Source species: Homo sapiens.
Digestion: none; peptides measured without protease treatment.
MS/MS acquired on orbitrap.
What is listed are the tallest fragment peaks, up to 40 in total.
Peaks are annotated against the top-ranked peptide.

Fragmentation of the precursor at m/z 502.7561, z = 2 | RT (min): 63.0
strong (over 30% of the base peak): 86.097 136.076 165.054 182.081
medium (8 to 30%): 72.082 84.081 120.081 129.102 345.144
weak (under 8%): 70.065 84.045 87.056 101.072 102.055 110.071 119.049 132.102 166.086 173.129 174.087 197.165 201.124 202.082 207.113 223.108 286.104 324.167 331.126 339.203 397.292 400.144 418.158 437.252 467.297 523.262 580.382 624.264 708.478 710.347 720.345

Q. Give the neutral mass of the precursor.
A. 1003.498 Da, found by subtracting 1.00728 from the m/z and multiplying the difference by 2.

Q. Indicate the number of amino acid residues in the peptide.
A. 9 residues.

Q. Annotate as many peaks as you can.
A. 182.081: y1 +Y, 324.167: b3 +SVH, 437.252: b4 +L, 710.347: b7 +SGE, 173.129: internal LS-CO, 201.124: internal LS, 72.082: V immonium, 84.045: E-H2O immonium, 86.097: L/I immonium, 102.055: E immonium, 110.071: H immonium, 136.076: Y immonium

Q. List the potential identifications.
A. {"SVHLSGELY": "95%"}

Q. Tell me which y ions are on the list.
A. y1.